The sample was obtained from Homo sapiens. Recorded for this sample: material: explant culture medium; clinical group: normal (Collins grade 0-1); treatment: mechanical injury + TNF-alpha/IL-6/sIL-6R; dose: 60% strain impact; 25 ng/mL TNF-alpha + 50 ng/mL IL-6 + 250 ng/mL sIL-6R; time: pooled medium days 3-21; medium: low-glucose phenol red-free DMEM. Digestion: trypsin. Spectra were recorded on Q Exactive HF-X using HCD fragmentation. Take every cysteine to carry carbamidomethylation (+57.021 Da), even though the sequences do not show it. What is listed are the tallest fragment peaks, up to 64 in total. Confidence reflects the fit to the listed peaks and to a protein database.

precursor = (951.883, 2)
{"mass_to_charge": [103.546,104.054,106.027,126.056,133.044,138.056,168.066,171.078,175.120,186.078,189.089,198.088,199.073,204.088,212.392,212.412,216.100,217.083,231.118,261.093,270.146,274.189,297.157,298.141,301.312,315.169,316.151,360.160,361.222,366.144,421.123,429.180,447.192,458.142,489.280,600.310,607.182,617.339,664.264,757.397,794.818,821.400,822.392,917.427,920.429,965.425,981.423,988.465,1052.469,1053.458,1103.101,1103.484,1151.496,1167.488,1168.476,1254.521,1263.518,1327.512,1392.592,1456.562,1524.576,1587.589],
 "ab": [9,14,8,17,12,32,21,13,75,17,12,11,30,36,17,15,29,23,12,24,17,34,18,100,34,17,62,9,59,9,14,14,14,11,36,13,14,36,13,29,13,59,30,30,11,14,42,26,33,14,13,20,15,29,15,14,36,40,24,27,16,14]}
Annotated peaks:
* 104.054 = M immonium
* 133.044 = C(cam) immonium
* 175.120 = y1
* 189.089 = a2
* 198.088 = internal-QS-H2O
* 199.073 = b2-H2O
* 216.100 = internal-QS
* 217.083 = b2
* 231.118 = internal-VM
* 261.093 = internal-ME
* 274.189 = y2
* 297.157 = internal-QSV-H2O
* 298.141 = b3-H2O
* 315.169 = internal-QSV
* 316.151 = b3
* 360.160 = internal-VME
* 361.222 = y3
* 421.123 = internal-MEC
* 429.180 = b4-H2O
* 447.192 = b4
* 489.280 = y4
* 600.310 = y5-NH3
* 617.339 = y5
* 664.264 = y11++
* 757.397 = y7-CH4SO
* 821.400 = y7
* 917.427 = y8-CH4SO
* 981.423 = y8
* 988.465 = y9-CH4SO
* 1052.469 = y9
* 1167.488 = y10
* 1263.518 = y11-CH4SO
* 1327.512 = y11
* 1456.562 = y12
* 1587.589 = y13
ID: N[Deamidated]TVMECDACGM[Oxidation]QQSVR (0.98)
Modified residues: deamidation on N1 and oxidation on M11; Chemical formula: C71H119N23O30S4; Monoisotopic mass: 1901.7376 Da; Bonds covered: 13 of 15; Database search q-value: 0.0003; From protein: Cartilage oligomeric matrix protein (COMP, P49747); Residues: 64-79